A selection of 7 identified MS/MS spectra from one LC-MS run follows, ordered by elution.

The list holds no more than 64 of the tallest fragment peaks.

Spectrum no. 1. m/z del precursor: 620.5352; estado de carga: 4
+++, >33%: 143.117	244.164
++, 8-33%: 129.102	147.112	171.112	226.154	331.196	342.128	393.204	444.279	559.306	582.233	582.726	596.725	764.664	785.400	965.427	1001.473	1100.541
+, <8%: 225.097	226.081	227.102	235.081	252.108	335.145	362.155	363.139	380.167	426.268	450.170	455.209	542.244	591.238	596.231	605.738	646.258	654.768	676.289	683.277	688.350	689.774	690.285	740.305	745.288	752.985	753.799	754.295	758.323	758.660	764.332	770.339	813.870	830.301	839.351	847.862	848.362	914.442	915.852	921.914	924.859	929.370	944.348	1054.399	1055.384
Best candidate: AVQNHSSETC[+57.0215]QHVSEPEDLSPK, probability 99%
Annotated peaks:
129.102  y1-H2O
143.117  a2
147.112  y1
171.112  b2
225.097  int HS
226.154  y2-H2O
227.102  int EP
244.164  y2
252.108  int NH
331.196  y3
342.128  int PED
380.167  int QNH
393.204  y7^2
426.268  y4-H2O
444.279  y4
455.209  int PEDL
542.244  int PEDLS
559.306  y5
688.350  y6
690.285  b12^2
770.339  y20^3
785.400  y7
813.870  y14^2
839.351  b15-NH3^2
847.862  b15^2
848.362  b15^2 13C
914.442  y8
921.914  y16^2
965.427  y17^2
1001.473  y9
1100.541  y10

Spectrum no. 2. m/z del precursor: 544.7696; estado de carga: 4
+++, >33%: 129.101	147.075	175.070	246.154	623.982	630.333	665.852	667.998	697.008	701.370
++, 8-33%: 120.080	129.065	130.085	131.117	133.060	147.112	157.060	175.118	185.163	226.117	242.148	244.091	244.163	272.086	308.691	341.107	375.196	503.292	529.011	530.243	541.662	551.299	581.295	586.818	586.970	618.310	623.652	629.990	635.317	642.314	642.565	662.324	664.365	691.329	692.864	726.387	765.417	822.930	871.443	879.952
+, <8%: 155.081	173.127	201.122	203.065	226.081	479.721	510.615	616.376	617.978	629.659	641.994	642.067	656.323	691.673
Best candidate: SSDQNDKAASAAREELKEAR, probability 99%
Annotated peaks:
147.075  a2
157.060  b2-H2O
175.070  b2
175.118  y1
203.065  int SD
244.091  int DQ
246.154  y2
272.086  b3-H2O
308.691  y5^2
375.196  y3
503.292  y4
510.615  y14^3
551.299  y9^2
586.818  y10^2
586.970  y16^3
616.376  y5
629.659  y17^3
630.333  y11^2
665.852  y12^2
667.998  y18^3
692.864  y13-NH3^2
697.008  y19^3
701.370  y13^2
765.417  y14^2
822.930  y15^2
871.443  y16-NH3^2
879.952  y16^2

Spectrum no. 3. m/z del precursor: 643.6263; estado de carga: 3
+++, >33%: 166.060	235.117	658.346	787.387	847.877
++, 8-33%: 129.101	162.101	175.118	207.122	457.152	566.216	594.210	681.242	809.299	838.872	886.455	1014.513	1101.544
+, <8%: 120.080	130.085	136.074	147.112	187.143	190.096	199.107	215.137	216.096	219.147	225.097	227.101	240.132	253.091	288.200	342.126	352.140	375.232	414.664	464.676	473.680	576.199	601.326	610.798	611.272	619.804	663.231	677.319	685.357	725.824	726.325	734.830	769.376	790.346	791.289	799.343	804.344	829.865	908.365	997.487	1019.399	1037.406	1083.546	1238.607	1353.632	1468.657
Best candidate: PHPEDDHSQVEGPESLR, probability 99%
Annotated peaks:
175.118  y1
199.107  int PE-CO
207.122  a2
216.096  int SQ
225.097  int HS
227.101  int PE
235.117  b2
253.091  int DH
288.200  y2
342.126  int PED
375.232  y3
414.664  b7^2
457.152  int PEDD
594.210  int PEDDH
601.326  y5
610.798  y11-H2O^2
611.272  y16^3
619.804  y11^2
658.346  y6
677.319  y12^2
681.242  int PEDDHS
725.824  y13-H2O^2
726.325  y13-H2O^2 13C
734.830  y13^2
769.376  y7-H2O
787.387  y7
790.346  y14-H2O^2
838.872  y15-H2O^2
847.877  y15^2
886.455  y8
997.487  y9-NH3
1014.513  y9
1101.544  y10
1238.607  y11
1353.632  y12
1468.657  y13

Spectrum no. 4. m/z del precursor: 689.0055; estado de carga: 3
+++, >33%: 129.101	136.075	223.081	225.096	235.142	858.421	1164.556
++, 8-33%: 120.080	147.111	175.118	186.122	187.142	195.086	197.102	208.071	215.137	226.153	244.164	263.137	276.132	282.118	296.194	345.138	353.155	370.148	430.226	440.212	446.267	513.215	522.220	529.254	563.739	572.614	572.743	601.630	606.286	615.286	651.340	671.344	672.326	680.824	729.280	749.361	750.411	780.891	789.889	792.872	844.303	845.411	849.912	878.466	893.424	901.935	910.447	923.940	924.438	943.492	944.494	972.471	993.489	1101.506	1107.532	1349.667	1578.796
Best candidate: YVSHGATGKGNDQVRFELS, probability 99%
Annotated peaks:
120.080  imm F
136.075  imm Y
186.122  int GK
195.086  int HG
197.102  int SH-CO
225.096  int SH
235.142  a2
263.137  b2
282.118  int SHG
353.155  int SHGA
572.614  y16^3
601.630  y17^3
615.286  b6
651.340  y5
750.411  y6
780.891  y15-H2O^2
789.889  y15^2
849.912  y16-NH3^2
858.421  y16^2
878.466  y7
893.424  y17-NH3^2
901.935  y17^2
923.940  b17^2
924.438  b17^2 13C
993.489  y8
1107.532  y9
1164.556  y10
1349.667  y12

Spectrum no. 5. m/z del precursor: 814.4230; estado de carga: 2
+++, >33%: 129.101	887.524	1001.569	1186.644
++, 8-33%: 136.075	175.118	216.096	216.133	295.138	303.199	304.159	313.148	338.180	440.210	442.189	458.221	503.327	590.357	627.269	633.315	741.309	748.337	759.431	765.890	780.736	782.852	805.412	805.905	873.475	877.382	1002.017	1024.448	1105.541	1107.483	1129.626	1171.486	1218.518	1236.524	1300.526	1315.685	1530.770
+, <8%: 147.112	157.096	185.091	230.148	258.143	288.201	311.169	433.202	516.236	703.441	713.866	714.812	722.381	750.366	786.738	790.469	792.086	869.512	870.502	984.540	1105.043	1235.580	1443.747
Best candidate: PSQEGQNPSLSSIRK, probability 99%
Annotated peaks:
129.101  y1-H2O
147.112  y1
157.096  a2
185.091  b2
216.096  int SQ
295.138  b3-H2O
313.148  b3
442.189  b4
503.327  y4
590.357  y5
627.269  b6
703.441  y6
713.866  y13-NH3^2
722.381  y13^2
741.309  b7
765.890  y14^2
790.469  y7
805.412  parent-H2O^2
805.905  parent-NH3^2
869.512  y8-H2O
870.502  y8-NH3
887.524  y8
984.540  y9-NH3
1001.569  y9
1129.626  y10
1186.644  y11
1315.685  y12
1443.747  y13
1530.770  y14

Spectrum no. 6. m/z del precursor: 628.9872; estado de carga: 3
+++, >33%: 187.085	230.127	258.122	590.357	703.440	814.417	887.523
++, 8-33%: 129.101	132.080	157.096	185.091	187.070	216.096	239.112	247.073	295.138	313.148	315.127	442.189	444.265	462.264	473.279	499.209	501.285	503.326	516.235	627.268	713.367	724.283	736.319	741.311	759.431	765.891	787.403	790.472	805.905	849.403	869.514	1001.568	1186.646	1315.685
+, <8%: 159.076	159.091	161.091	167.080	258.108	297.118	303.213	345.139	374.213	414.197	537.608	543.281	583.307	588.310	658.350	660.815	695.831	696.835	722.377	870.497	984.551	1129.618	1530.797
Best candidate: AWPSQEGQNPSLSSIRK, probability 99%
Annotated peaks:
129.101  y1-H2O
157.096  int PS-CO
159.076  int EG-CO
159.091  imm W
167.080  int PS-H2O
185.091  int PS
187.070  int EG
216.096  int SQ
230.127  a2
258.108  int QE
258.122  b2
295.138  int PSQ-H2O
297.118  int QEG-H2O
303.213  y2
313.148  int PSQ
315.127  int QEG
345.139  int SQE
442.189  int PSQE
444.265  y8^2
499.209  int PSQEG
501.285  y9^2
503.326  y4
543.281  y15^3
590.357  y5
627.268  int PSQEGQ
658.350  y12^2
703.440  y6
713.367  y13-H2O^2
722.377  y13^2
765.891  y14^2
790.472  y7
805.905  y15-NH3^2
814.417  y15^2
869.514  y8-H2O
870.497  y8-NH3
887.523  y8
1001.568  y9
1129.618  y10
1186.646  y11
1315.685  y12

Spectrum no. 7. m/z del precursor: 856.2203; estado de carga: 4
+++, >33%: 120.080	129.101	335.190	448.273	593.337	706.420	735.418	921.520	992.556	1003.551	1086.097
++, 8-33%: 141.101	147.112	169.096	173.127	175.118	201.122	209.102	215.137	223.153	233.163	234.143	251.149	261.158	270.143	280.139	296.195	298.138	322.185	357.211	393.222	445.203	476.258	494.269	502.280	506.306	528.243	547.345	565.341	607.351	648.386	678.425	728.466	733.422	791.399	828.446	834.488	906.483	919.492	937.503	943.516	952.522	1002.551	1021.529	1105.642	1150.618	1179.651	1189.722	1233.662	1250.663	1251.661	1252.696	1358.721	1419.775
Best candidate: VTLAAHLPAEFTPAVHASLDKFLASVSTVLTSK, probability 99%
Annotated peaks:
120.080  imm F
129.101  y1-H2O
141.101  int PA-CO
147.112  y1
169.096  int PA
173.127  a2
201.122  b2
209.102  int AH
215.137  int TL
223.153  int HL-CO
233.163  int FL-CO
234.143  y2
251.149  int HL
261.158  int FL
270.143  int TPA
280.139  int AAH
296.195  b3-H2O
298.138  int PAE
322.185  int AHL
335.190  y3
357.211  int LDK
393.222  int LAAH
445.203  int PAEF
448.273  y4
476.258  int PAVHA
502.280  b10^2
547.345  y5
565.341  a6
593.337  b6
648.386  y6
678.425  a7
706.420  b7
735.418  y7
828.446  b16^2
834.488  y8
921.520  y9
943.516  y18-H2O^2
952.522  y18^2
992.556  y10
1003.551  b10
1021.529  b20^2
1086.097  y21^2
1105.642  y11
1150.618  b11
1233.662  b12-H2O
1251.661  b12
1252.696  y12
1358.721  y26^2

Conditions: organism=Homo sapiens. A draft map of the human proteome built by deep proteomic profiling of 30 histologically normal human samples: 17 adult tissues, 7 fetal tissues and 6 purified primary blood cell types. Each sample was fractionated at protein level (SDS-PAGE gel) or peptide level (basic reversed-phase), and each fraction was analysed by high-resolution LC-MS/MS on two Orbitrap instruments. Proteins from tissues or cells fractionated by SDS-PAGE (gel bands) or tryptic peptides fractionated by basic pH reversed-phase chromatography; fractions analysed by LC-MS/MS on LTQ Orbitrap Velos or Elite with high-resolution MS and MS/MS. Sample conditions: clinical group: histologically normal; time: fetal; material: liver; extract: basic reversed-phase peptide fractionation; method: basic reversed-phase fractionation, LTQ Orbitrap Elite; fraction: 04. Spectra were acquired by HCD fragmentation.